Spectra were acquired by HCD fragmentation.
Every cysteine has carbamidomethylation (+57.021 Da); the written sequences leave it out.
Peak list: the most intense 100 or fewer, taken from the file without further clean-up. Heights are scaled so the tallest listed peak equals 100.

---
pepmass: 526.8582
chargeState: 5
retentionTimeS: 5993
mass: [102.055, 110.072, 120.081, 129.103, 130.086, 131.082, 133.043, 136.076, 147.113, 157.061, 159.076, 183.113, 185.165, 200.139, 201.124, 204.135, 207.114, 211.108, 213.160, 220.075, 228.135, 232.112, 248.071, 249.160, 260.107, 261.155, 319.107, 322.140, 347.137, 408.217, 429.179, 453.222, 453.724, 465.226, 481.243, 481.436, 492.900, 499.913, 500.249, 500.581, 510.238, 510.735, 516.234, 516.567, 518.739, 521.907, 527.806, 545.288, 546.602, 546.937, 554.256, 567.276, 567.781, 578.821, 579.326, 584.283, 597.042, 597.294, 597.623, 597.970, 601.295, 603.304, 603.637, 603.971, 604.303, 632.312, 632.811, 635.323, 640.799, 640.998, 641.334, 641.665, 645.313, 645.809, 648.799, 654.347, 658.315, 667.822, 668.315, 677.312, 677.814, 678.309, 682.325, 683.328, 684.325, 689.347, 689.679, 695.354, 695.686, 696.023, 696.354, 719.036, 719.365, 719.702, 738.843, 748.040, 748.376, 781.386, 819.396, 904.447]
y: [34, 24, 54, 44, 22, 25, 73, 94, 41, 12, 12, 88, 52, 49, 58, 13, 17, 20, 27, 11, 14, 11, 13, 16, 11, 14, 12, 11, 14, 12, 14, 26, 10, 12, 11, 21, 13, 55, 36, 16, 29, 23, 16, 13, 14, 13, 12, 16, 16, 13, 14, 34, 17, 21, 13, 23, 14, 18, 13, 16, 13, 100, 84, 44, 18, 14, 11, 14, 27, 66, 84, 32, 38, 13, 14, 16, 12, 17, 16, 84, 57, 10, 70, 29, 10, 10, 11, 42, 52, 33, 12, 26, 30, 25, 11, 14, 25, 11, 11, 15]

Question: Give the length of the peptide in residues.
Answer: 23 residues long.

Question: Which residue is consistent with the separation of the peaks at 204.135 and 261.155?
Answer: Observed difference: 57.020. Matching residue: glycine (G). Residue mass: 57.021.

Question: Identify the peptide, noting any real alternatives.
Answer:
#1 EVCSAYLGLHDNDRRLADHFGGK (0.99)

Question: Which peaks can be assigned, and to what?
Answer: a1 102.055, Imm-H 110.072, Imm-F 120.081, y1-H2O 129.103, y1-NH3 130.086, y3^2+ 131.082, Imm-C(cam) 133.043, Imm-Y 136.076, y1 147.113, a2 201.124, y2 204.135, b2-H2O 211.108, y3 261.155, internal CSA 319.107, internal SAY 322.140, internal VCS 347.137, y5 545.288, y14^3+ 546.602, y14^3+ 13C 546.937, y10^2+ 578.821, y10^2+ 13C 579.326, y16^3+ 603.304, y16^3+ 13C 603.637, y16^3+ 13C2 603.971, y16^3+ 13C3 604.303, y17^3+ 640.998, y17^3+ 13C 641.334, y17^3+ 13C2 641.665, prec^4+ 658.315, y18^3+ 695.354, y18^3+ 13C 695.686, y18^3+ 13C2 696.023, y18^3+ 13C3 696.354, y19^3+ 719.036, y19^3+ 13C 719.365, y19^3+ 13C2 719.702, y20^3+ 748.040, y20^3+ 13C 748.376, y14^2+ 819.396, y16^2+ 904.447

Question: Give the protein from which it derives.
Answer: Putative RNA-binding protein Luc7-like 1 (LUC7L, Q9NQ29), residues 191 to 213; number of other genes with the same peptide: 1.